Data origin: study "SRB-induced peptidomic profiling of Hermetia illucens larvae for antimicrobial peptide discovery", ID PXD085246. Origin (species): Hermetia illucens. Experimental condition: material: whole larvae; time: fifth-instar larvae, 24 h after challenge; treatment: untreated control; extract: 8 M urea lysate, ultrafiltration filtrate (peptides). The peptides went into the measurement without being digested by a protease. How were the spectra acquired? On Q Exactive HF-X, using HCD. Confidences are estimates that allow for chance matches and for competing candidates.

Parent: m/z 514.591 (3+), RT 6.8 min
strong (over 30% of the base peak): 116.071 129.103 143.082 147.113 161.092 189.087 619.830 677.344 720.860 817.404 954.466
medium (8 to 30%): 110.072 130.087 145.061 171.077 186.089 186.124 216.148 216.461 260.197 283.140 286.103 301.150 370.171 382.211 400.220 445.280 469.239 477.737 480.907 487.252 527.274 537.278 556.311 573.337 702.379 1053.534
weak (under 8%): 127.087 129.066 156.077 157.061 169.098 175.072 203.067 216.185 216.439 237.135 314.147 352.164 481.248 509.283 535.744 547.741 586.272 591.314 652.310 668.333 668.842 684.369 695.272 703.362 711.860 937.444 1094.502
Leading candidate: TSDGKVHDEQGQLK
Probability: 0.99
Close rivals: none found
PTMs: none; Chemical formula: C63H104N20O25; Calculated monoisotopic mass: 1540.7481 Da; Matched intensity: 76%; Cleavages seen: 12 of 13; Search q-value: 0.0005; Order taken from the database: G11-Q12
Labelled peaks:
110.072  immonium H
129.103  y1-H2O
130.087  y1-NH3
147.113  y1
161.092  a2
171.077  b2-H2O
175.072  int SD-CO
186.089  int QG
186.124  int GK
189.087  b2
203.067  int SD
237.135  int VH
260.197  y2
286.103  b3-H2O
301.150  int DGK
314.147  int QGQ
352.164  int VHD
400.220  int DGKV
445.280  y4
477.737  y8^2+
480.907  y13^3+
527.274  y9^2+
556.311  y5-NH3
573.337  y5
591.314  y10^2+
619.830  y11^2+
668.333  y12-H2O^2+
677.344  y12^2+
684.369  y6-H2O
702.379  y6
711.860  y13-H2O^2+
720.860  y13^2+
817.404  y7
937.444  y8-NH3
954.466  y8
1053.534  y9